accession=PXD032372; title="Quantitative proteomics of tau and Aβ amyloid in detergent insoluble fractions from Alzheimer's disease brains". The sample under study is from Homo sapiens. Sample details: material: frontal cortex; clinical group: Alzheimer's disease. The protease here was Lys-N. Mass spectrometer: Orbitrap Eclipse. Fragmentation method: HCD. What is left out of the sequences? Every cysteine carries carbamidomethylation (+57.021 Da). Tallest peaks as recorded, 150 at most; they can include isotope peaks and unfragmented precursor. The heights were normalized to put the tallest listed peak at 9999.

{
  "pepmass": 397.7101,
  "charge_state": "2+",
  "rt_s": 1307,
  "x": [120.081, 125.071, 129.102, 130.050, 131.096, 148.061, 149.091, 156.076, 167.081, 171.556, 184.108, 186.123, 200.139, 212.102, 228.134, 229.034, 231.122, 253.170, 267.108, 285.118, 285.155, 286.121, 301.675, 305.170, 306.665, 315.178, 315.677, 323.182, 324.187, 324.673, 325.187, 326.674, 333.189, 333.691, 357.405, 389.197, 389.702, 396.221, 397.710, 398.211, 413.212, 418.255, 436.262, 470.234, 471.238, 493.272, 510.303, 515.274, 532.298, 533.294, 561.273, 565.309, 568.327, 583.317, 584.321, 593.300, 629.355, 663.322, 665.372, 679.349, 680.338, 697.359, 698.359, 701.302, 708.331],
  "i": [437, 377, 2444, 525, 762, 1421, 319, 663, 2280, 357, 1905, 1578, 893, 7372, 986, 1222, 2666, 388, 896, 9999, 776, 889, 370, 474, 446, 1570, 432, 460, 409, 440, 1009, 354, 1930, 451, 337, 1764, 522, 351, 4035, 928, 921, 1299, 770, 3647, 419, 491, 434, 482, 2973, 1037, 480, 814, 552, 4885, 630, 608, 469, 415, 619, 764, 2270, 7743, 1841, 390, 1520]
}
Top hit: PNLGKHE
Estimated probability: 99%
PTMs: none | Molecular formula: C34H55N11O11 | Intensity explained: 70% | Backbone bonds with an ion: 6 of 6 | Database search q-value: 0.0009 | From protein: Creatine kinase B-type (CKB, P12277) | Location: 300-306 | Taxon: Homo sapiens | Specificity: one end was not made by the enzyme | Residues the ladder does not order: none
What each peak is: 130.05 -> y1-H2O; 148.06 -> y1; 184.11 -> a2; 186.12 -> int(GK); 200.14 -> int(NL-CO); 212.10 -> b2; 228.13 -> int(NL); 267.11 -> y2-H2O; 285.12 -> y2; 285.16 -> int(NLG); 286.12 -> y2 iso1; 315.18 -> b6-H2O²⁺; 315.68 -> b6-H2O²⁺ iso1; 323.18 -> int(GKH); 325.19 -> b3; 389.20 -> parent-NH3²⁺; 389.70 -> parent-NH3²⁺ iso1; 397.71 -> parent²⁺; 398.21 -> parent²⁺ iso1; 413.21 -> y3; 436.26 -> int(LGKH); 470.23 -> y4; 471.24 -> y4 iso1; 493.27 -> b5-NH3; 510.30 -> b5; 565.31 -> y5-H2O; 583.32 -> y5; 584.32 -> y5 iso1; 629.36 -> b6-H2O; 679.35 -> y6-H2O; 680.34 -> y6-NH3; 697.36 -> y6; 698.36 -> y6 iso1